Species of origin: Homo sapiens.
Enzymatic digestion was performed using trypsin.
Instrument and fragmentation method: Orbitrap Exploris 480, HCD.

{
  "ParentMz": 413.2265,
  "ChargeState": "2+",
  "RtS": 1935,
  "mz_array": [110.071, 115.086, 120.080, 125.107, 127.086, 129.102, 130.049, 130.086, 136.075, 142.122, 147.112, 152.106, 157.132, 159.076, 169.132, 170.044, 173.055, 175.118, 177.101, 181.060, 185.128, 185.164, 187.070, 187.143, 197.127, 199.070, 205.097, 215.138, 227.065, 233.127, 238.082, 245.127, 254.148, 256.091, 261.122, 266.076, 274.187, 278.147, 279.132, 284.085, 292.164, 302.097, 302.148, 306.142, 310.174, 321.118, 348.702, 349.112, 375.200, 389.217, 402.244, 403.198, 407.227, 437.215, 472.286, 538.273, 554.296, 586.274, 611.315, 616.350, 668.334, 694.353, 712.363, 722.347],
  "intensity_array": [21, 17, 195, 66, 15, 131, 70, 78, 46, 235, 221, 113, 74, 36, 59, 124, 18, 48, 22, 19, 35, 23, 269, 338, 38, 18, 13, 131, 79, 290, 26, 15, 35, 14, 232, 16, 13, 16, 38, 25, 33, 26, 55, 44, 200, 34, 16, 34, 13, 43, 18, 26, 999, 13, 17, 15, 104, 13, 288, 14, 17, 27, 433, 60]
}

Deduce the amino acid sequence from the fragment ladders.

The precursor has m/z 413.2265 and charge 2+, which gives a neutral mass of 824.438 Da.

Reading from the C-terminal end, the y series starts at water plus a proton (19.018):
y1 147.112: +128.094 = K
y2 310.174: +163.062 = Y
y3 407.227: +97.053 = P
y4 554.296: +147.069 = F
y5 611.315: +57.019 = G
y6 712.363: +101.048 = T
Gap between the last y ion and the whole peptide (MH+): 113.08 = L/I

With a calculated mass of 824.443 Da, LTGFPYK is the matched peptide. The steps do not tell L from I, so the letters chosen there are not shown by the ladders.

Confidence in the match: near certain
Peak labels:
* 120.080 = F immonium
* 129.102 = y1-H2O
* 130.086 = y1-NH3
* 136.075 = Y immonium
* 147.112 = y1
* 159.076 = internal TG
* 177.101 = internal GF-CO
* 187.143 = a2
* 197.127 = b2-H2O
* 205.097 = internal GF
* 215.138 = b2
* 233.127 = internal PY-CO
* 245.127 = internal FP
* 254.148 = b3-H2O
* 261.122 = internal PY
* 292.164 = y2-H2O
* 302.148 = internal GFP
* 306.142 = internal TGF
* 310.174 = y2
* 389.217 = y3-H2O
* 403.198 = internal TGFP
* 407.227 = y3
* 554.296 = y4
* 611.315 = y5
* 694.353 = y6-H2O
* 712.363 = y6